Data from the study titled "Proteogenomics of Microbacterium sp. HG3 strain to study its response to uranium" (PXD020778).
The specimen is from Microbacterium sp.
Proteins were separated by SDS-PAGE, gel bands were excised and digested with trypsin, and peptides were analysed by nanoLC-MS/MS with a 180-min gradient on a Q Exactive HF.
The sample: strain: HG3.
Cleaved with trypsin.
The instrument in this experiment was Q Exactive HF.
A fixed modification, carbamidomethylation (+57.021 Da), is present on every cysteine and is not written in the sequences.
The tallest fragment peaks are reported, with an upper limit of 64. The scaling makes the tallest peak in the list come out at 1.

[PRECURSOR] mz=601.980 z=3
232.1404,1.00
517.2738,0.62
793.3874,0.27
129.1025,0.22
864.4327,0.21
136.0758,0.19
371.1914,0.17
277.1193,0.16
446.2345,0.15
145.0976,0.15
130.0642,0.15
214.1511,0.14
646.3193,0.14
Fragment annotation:
145.0976,a2
232.1404,y2
277.1193,internal FE
371.1914,internal IQE
446.2345,y4
517.2738,y5
646.3193,y6
793.3874,y7
864.4327,y8
Suggested sequence: TAIQEIGVQAFEAVDGR
How sure: very likely, 90%
Close rivals: none
PTMs: none | Chemical formula: C78H126N22O27 | Monoisotopic mass: 1802.9163 Da | Backbone bonds with an ion: 6 of 16 | Measured neutral mass: 1802.918 Da